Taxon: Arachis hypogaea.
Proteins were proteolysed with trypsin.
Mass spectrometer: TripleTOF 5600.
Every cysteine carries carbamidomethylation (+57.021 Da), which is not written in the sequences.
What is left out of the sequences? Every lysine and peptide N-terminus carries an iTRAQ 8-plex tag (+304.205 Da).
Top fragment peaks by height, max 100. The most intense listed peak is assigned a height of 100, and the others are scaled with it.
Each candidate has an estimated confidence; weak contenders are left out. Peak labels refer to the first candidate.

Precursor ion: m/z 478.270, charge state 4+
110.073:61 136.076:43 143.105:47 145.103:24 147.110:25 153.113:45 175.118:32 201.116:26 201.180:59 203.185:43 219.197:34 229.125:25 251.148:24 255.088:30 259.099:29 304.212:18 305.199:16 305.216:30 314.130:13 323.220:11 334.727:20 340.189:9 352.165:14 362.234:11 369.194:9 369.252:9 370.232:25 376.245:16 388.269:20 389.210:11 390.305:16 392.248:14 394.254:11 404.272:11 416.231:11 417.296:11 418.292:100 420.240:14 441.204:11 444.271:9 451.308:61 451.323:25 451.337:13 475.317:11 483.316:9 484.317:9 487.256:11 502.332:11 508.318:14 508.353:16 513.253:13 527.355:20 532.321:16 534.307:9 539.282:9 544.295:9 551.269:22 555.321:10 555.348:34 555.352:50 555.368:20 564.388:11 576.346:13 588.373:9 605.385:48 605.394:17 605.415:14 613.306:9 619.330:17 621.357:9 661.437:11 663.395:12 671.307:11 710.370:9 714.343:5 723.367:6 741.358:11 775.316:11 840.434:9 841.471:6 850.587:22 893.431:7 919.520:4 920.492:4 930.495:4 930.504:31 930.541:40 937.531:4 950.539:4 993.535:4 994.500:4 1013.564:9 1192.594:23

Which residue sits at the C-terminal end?
K = lysine.

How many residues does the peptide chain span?
11 residues.

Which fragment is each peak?
451.32	y1 +K
605.39	y3 +PG
418.29	b1 +I
555.35	b2 +H
334.73	b3^2+ +L
930.54	b5 +FD
539.28	b6^2+ +M(ox)
1192.59	b7 +D
588.37	y3-NH3
613.31	y8-NH3^2+
390.31	a1
527.36	a2
110.07	imm H

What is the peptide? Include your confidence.
IHLFDM(ox)DIPGK
Confidence: near certain, 98%

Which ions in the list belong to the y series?
y1 and y3.

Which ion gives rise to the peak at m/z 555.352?
That peak, m/z 555.352, is b2: the first 2 residues (IH), charge 1+.